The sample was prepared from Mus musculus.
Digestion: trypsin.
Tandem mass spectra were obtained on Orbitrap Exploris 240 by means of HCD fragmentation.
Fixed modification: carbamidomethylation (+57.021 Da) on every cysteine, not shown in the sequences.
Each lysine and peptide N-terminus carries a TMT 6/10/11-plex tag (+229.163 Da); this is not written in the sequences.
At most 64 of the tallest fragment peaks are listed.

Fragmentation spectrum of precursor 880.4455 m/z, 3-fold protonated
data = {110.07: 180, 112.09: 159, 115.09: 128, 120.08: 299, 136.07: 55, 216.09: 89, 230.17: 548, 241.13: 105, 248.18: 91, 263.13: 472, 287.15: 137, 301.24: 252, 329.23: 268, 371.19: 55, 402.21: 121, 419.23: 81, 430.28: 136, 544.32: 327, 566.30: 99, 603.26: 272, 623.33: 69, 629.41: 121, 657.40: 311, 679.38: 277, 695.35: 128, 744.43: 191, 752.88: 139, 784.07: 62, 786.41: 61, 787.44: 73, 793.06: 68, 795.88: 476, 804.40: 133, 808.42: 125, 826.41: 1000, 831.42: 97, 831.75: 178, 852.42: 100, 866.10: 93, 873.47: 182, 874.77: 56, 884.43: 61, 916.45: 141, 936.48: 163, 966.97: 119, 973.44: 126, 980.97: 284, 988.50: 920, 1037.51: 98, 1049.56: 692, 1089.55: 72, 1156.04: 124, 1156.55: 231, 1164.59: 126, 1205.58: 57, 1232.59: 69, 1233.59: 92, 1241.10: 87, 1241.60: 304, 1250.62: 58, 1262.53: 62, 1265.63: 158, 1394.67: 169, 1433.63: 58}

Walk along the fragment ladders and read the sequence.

The precursor at m/z 880.4455, charge 3+, has a neutral mass of 2638.315 Da.

y ions, from the C-terminus, starting at water plus a proton (19.018):
y2 263.13: +244.11 = a gap that may be F + P, or L/I + M (this step gives no order)
y3 419.23: +156.10 = R
y4 566.30: +147.07 = F
y5 679.38: +113.08 = L/I
y6 808.42: +129.04 = E
y7 936.48: +128.06 = Q
y8 1049.56: +113.08 = L/I
y9 1164.59: +115.03 = D
y10 1265.63: +101.04 = T
y11 1394.67: +129.04 = E
Last y -> MH+ (whole peptide): 1244.65 = residues left unassigned

Starting from a proton (1.007), the b series reads from the N-terminus:
b1 329.23: +328.22 = V with the terminal +229.16
b2 430.28: +101.05 = T
b3 544.32: +114.04 = N
b4 657.40: +113.08 = L/I
b5 744.43: +87.03 = S
b6 873.47: +129.04 = E
b7 988.50: +115.03 = D
b8 1089.55: +101.05 = T

Joining the ladders at b 1089.55 and y 1394.67: 156.11 = R

Result: VTNLSEDTRETDLQELFR[gap 244.11], incomplete where a mass is shown. Mass does not tell L from I, so L stands for either.

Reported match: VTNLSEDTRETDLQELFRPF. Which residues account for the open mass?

The gap of 244.11 is PF, calculated 244.121.
The peptide's calculated mass is 2638.344 Da.

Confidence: confident
Assigned peaks: [(112.09, "imm. R-NH3"), (120.08, "imm. F"), (216.09, "int TN"), (230.17, "tag ion"), (263.13, "y2"), (301.24, "a1"), (329.23, "b1"), (371.19, "int LQE"), (402.21, "y3-NH3"), (419.23, "y3"), (430.28, "b2"), (544.32, "b3"), (566.30, "y4"), (623.33, "b9++"), (629.41, "a4"), (657.40, "b4"), (679.38, "y5"), (744.43, "b5"), (795.88, "b12++"), (808.42, "y6"), (826.41, "y13++"), (852.42, "b13++"), (873.47, "b6"), (874.77, "p-NH3+++"), (916.45, "b14++"), (936.48, "y7"), (980.97, "b15++"), (988.50, "b7"), (1037.51, "b16++"), (1049.56, "y8"), (1089.55, "b8"), (1156.04, "y19++"), (1156.55, "y19++ M+1"), (1164.59, "y9"), (1265.63, "y10"), (1394.67, "y11")]